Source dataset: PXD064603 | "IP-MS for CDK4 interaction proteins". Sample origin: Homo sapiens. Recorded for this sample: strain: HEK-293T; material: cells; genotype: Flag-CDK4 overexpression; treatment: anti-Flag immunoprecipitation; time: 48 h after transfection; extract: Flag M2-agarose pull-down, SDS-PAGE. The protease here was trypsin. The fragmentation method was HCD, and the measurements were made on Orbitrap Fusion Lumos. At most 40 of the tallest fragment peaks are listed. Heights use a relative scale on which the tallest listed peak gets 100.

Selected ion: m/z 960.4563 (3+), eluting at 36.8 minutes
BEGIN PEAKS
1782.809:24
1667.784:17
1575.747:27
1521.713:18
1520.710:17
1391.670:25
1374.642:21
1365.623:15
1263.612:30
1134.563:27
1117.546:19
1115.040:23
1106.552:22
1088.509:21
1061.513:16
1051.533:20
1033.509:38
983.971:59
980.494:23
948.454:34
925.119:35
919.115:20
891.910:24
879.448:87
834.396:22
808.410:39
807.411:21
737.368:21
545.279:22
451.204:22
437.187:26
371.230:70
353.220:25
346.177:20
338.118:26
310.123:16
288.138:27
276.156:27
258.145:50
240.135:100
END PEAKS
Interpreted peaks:
* 276.16 = y2+
* 737.37 = y7+
* 808.41 = y8+
* 258.15 = b2+
* 371.23 = b3+
* 545.28 = b4+
* 807.41 = b6+
* 1106.55 = b9+
* 240.14 = b2-H2O+
* 353.22 = b3-H2O+
* 437.19 = internal C[Propionamide]YV
* 451.20 = internal LC[Propionamide]Y
Top candidate: EKLC[Propionamide]YVALDFEQEMAMVASSSSLEK [40%]
Precursor neutral mass: 2878.347 Da